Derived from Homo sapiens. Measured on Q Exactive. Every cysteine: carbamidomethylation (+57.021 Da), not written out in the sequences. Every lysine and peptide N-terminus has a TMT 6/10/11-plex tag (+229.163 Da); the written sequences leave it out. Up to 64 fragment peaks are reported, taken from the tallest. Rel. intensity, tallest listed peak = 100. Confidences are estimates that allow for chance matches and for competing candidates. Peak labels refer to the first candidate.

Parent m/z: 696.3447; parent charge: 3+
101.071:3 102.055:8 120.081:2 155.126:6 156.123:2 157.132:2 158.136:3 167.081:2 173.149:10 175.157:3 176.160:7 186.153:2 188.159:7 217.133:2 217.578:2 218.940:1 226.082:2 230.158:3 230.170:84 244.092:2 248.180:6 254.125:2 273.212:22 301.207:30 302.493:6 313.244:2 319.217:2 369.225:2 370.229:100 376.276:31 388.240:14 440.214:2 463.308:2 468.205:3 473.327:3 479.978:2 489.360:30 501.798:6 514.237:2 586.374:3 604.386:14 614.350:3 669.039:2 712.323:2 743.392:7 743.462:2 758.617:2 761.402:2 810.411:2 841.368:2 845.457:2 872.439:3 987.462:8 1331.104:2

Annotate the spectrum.
- 376.276: y_1+ +K
- 489.360: y_2+ +L
- 604.386: y_3+ +D
- 501.798: y_6++ +QNR
- 810.411: y_11++
- 301.207: b_1+ +A
- 468.205: b_2+ +S[+79.9663]
- 712.323: b_4+ +PF
- 841.368: b_5+ +E
- 586.374: y_3-H2O+
- 743.462: y_4-NH3+
- 370.229: b_2-H3PO4+
- 614.350: b_4-H3PO4+
- 743.392: b_5-H3PO4+
- 872.439: b_6-H3PO4+
- 987.462: b_7-H3PO4+
- 273.212: a_1+
- 440.214: a_2+
- 244.092: internal DQ
- 514.237: internal DQNR
- 101.071: imm(Q)
- 102.055: imm(E)
- 120.081: imm(F)
- 230.170: whole tag

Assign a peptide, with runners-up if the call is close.
AS[+79.9663]PFEEDQNRDLK (99%)